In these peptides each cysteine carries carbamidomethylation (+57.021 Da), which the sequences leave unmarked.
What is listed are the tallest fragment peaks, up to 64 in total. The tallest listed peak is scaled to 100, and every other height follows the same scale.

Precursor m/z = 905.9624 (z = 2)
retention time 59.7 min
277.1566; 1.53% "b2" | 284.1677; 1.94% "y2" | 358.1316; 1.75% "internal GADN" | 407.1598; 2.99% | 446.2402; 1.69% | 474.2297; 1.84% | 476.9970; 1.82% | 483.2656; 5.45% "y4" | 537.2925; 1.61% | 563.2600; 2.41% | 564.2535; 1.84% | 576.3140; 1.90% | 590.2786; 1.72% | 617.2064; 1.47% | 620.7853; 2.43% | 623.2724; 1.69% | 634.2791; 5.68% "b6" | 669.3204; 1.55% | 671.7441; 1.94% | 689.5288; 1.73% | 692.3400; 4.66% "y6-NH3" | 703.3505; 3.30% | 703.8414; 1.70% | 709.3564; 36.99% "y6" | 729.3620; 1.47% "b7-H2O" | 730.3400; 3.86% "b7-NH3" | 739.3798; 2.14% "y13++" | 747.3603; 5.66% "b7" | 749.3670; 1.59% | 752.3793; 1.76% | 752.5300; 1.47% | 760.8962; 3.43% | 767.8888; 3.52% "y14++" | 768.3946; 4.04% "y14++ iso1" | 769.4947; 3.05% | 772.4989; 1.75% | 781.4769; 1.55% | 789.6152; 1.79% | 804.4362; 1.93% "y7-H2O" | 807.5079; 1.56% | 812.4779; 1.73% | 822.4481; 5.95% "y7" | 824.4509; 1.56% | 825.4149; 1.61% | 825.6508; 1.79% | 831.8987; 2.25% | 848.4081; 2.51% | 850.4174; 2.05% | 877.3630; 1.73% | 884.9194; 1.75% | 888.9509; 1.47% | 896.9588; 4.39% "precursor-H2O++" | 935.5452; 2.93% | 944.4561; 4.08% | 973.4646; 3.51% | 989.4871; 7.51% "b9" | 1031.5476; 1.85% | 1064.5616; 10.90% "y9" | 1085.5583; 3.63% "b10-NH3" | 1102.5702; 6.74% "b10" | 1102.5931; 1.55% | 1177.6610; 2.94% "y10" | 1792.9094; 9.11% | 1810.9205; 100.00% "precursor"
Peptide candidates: {"IYGADNIELLPEAQHK": "firm"}
Elemental formula: C81H127N21O26
Calculated mass: 1809.9261 Da
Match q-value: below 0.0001
From protein: C-1-tetrahydrofolate synthase, cytoplasmic (MTHFD1, A4FUD0)

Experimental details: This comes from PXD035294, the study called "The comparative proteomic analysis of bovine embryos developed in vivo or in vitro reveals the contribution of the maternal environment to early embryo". Organism(s): Bos taurus. Pools of 4 embryos lysed and digested with trypsin/LysC using the PreOmics iST kit; one embryo equivalent loaded on an Aurora C18 column, 120 min nanoElute gradient, timsTOF Pro PASEF DDA, spectral-count label-free quantification. Sample details: material: pool of 4 embryos; time: 8-12 cell stage. Peptides were generated by digestion with trypsin. The experiment used timsTOF as its mass spectrometer.